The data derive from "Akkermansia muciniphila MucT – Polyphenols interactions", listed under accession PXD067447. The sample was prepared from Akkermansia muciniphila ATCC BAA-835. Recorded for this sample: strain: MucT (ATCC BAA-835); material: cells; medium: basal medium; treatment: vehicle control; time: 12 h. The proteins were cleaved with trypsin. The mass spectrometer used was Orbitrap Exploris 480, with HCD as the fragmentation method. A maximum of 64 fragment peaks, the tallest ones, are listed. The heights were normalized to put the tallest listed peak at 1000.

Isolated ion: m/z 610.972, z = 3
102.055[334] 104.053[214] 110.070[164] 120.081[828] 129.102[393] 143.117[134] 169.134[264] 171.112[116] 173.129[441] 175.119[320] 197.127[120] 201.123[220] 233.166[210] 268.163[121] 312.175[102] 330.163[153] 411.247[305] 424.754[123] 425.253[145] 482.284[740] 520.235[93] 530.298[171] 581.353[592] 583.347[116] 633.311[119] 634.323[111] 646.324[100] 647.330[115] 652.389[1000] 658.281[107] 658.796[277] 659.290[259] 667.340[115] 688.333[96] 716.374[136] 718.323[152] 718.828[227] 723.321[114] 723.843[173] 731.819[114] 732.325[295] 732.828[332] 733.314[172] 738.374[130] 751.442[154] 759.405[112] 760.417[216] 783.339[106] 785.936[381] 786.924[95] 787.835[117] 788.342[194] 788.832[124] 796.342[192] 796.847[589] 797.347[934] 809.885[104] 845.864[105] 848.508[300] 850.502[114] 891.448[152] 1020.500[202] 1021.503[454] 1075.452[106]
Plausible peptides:
* GRGDAPLAFEMEERPR, 60%
Fragment assignments:
175.12 → y1+
667.34 → b7+
411.25 → y3-NH3+
102.06 → immonium E
104.05 → immonium M
120.08 → immonium F
Probably co-isolated: MNKAFEEHSPSGFEPVAVAVHR/4 at m/z 610.55, with y2+ 312.18, y4+ 482.28, y5+ 581.35, y6+ 652.39, y8+ 848.51